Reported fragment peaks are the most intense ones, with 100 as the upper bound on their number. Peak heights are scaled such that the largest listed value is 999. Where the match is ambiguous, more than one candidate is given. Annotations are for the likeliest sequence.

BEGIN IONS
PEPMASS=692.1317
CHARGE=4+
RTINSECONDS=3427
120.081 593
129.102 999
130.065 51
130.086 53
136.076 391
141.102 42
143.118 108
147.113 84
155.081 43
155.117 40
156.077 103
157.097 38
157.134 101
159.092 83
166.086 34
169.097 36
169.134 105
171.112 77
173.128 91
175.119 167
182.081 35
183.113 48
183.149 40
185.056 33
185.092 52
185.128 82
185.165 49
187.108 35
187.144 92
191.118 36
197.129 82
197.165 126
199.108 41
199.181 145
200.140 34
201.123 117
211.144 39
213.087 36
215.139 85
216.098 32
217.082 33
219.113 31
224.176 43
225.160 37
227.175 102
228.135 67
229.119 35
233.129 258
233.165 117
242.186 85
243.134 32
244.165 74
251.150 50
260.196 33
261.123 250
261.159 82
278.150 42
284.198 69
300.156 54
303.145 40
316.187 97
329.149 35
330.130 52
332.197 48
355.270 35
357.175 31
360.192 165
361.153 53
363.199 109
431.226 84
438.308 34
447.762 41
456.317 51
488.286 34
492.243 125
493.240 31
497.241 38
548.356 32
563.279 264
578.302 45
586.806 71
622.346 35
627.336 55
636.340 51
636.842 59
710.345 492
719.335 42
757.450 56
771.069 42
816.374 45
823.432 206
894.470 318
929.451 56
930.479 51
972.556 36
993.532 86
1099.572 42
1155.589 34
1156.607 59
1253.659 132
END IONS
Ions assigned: y1 +R (175.119); y3 +ST (363.199); y4 +E (492.243); y5 +A (563.279); y6 +F (710.345); y7 +I (823.432); y8 +A (894.470); y9 +V (993.532); y10 +Y (1156.607); y11 +P (1253.659); y11(2+) (627.336); y20(2+) (1155.589); b2 +KL (242.186); b3 +L (355.270); b4 +T (456.317); b7 +PGF (757.450); b8(2+) +H (447.762); b10(2+) +YD (586.806); b11(2+) +V (636.340); b2-H2O (224.176); b2-NH3 (225.160); b3-H2O(2+) (169.134); b4-H2O (438.308); b10-NH3(2+) (578.302); VAI internal (284.198); AIF internal (332.197); PYV internal (360.192); PYVA internal (431.226); KPYV internal (488.286); F immonium (120.081); Y immonium (136.076); b11(2+) iso1 (636.842)
Peptide candidates:
1. KLLTPGFHYDVLKPYVAIFAESTR, 99%
PTMs: none | Molecular formula: C132H201N31O34 | Precursor error: +0.9 ppm | Bond coverage: 17 of 23 | Protein: Cytochrome P450 4B1 (Cyp4b1, Q64462) | Residues: 139-162 | Protein's organism: Mus musculus | Precursor neutral mass: 2764.498 Da | Order not shown by the fragments: K1-L2, P5-F7, Y9-D10, L12-K13, S22-T23

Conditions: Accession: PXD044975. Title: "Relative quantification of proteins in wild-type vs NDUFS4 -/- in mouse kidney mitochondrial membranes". Material from Mus musculus was analysed. Experimental condition: material: kidney mitochondrial membranes; genotype: wild type; health: healthy; time: age 4-5 weeks. The proteins were cleaved with trypsin. These are HCD spectra acquired on Q Exactive HF.